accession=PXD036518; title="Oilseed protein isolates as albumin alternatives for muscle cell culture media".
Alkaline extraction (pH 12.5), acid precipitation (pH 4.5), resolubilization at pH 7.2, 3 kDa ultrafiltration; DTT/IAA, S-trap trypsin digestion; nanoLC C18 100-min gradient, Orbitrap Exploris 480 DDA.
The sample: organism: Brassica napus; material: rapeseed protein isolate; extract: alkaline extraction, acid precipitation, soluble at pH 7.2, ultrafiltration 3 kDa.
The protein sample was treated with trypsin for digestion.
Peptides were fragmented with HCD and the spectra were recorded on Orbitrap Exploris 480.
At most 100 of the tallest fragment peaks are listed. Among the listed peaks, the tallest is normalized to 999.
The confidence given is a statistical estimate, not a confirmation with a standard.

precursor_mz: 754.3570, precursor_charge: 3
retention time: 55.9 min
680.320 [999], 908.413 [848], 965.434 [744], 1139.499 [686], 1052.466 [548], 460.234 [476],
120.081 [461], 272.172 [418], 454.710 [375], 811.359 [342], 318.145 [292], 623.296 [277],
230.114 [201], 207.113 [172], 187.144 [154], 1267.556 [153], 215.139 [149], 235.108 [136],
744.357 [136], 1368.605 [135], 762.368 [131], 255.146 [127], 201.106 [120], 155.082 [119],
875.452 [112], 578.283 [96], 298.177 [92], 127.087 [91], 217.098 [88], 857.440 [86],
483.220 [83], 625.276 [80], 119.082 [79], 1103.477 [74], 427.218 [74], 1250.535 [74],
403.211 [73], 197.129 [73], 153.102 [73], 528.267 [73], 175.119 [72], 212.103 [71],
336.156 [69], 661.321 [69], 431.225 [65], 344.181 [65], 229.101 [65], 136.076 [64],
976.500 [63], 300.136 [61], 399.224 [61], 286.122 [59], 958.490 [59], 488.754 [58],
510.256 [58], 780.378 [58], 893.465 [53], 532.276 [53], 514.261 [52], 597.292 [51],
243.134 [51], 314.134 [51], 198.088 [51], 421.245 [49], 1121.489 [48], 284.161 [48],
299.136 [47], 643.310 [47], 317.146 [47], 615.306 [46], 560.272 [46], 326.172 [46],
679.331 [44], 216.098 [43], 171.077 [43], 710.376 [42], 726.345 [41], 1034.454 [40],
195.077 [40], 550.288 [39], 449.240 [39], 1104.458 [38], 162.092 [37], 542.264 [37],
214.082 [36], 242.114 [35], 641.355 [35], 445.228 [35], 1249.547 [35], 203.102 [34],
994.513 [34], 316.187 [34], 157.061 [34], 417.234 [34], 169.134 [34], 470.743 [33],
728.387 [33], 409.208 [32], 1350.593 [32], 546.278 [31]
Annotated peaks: 680.320 [y6]; 908.413 [y8]; 965.434 [y9]; 1139.499 [y11]; 1052.466 [y10]; 460.234 [y4]; 120.081 [imm. F]; 272.172 [y2]; 454.710 [y8++]; 811.359 [y7]; 318.145 [b3-H2O]; 623.296 [y5]; 230.114 [int. TQ]; 207.113 [a2]; 187.144 [int. TL-CO]; 1267.556 [y12]; 215.139 [int. TL]; 235.108 [b2]; 1368.605 [y13]; 762.368 [b7-H2O]; 255.146 [y2-NH3]; 201.106 [int. PM-CO]; 155.082 [int. GP]; 875.452 [b8-H2O]; 578.283 [b5]; 298.177 [int. TTL-H2O]; 127.087 [int. GP-CO]; 217.098 [b2-H2O]; 483.220 [y9++]; 625.276 [y12-H2O++]; 1250.535 [y12-NH3]; 403.211 [y3]; 197.129 [int. TL-H2O]; 175.119 [y1]; 212.103 [int. TQ-H2O]; 336.156 [b3]; 661.321 [b6-H2O]; 431.225 [b4-H2O]; 344.181 [int. TLE]; 229.101 [int. PM]; 136.076 [imm. Y]; 976.500 [b9-H2O]; 286.122 [int. GPM]; 780.378 [b7]; 893.465 [b8]; 243.134 [int. LE]; 198.088 [int. QS-H2O]; 421.245 [a4]; 1121.489 [y11-H2O]; 299.136 [int. TQS-H2O]; 317.146 [int. TQS]; 560.272 [b5-H2O]; 326.172 [int. TLE-H2O]; 679.331 [b6]; 216.098 [int. QS]; 1034.454 [y10-H2O]; 550.288 [a5]; 449.240 [b4]; 242.114 [int. SGP]; 445.228 [int. TLET]; 1249.547 [y12-H2O]; 203.102 [int. TT]; 994.513 [b9]; 316.187 [int. TTL]; 417.234 [int. TTLT]; 1350.593 [y13-H2O]
Rank 1: FSTLETTLTQSSGPMGYGMPR
Reliability: 99%
Elemental formula: C97H153N25O33S2
Error: -0.5 ppm
Matched intensity: 86%
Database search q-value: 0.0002
Neutral mass: 2260.049 Da
Order not shown by the fragments: F1-S2